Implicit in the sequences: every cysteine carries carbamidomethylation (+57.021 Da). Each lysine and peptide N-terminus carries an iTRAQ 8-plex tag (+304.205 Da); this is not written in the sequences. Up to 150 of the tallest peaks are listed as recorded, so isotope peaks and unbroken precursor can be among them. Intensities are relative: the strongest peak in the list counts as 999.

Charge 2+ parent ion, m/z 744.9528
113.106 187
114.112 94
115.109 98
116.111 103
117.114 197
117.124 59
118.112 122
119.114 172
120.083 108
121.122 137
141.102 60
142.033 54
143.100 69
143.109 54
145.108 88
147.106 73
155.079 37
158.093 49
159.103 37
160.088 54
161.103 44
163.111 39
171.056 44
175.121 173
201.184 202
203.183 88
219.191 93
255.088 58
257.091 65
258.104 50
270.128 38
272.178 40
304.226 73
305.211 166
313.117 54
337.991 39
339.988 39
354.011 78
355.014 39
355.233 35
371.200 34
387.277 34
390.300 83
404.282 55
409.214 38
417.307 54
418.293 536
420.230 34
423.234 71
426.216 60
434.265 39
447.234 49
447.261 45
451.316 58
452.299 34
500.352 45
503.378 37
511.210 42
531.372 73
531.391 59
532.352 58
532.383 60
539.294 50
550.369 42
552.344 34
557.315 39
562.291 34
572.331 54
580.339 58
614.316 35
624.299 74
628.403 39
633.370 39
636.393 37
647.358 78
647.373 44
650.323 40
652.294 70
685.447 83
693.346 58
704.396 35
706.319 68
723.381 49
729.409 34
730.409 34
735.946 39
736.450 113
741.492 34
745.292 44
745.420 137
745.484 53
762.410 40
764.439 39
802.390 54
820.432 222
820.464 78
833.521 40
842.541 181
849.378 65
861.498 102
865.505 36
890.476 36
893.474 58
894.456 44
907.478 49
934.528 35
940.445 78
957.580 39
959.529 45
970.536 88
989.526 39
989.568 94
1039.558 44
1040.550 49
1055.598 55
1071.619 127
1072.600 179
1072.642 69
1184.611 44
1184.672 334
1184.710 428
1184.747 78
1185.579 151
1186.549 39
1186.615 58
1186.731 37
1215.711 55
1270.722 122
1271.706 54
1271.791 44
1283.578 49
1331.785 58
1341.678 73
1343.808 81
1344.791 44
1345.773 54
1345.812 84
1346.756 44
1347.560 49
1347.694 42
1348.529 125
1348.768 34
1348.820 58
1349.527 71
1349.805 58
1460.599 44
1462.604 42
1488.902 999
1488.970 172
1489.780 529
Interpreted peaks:
175.121: y(1) +R
387.277: y(3) +LV
500.352: y(4) +L
628.403: y(5) +Q
741.492: y(6) +I
842.541: y(7) +T
957.580: y(8) +D
1071.619: y(9) +N
418.293: b(1) +L
647.373: b(3) +ND
861.498: b(5) +TI
989.568: b(6) +Q
1215.711: b(8) +LL
158.093: y(1)-NH3
390.300: a(1)
735.946: prec-H2O(2+)
736.450: prec-NH3(2+)
1488.902: prec
305.211: intact tag
113.106: reporter ion
114.112: reporter ion
115.109: reporter ion
116.111: reporter ion
117.114: reporter ion
118.112: reporter ion
119.114: reporter ion
121.122: reporter ion
Match: LNDTIQLLVR, 99%
Intensity explained: 32%
Backbone bonds with an ion: 9 of 9
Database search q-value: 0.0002
Taxon: Mus musculus
Order taken from the database: none

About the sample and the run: Taxon: Mus musculus. Sample conditions: material: cultured fibroblast cells; time: 24 h treatment; medium: DMEM with 10% fetal bovine serum; mixed in run: normal NIH-3T3 and Ras-transformed NIH-3T3 cells treated with vehicle (DMSO), geldanamycin, PU-H71 or pochoxime A. Digestion was done with trypsin. Instrument used: TripleTOF 5600.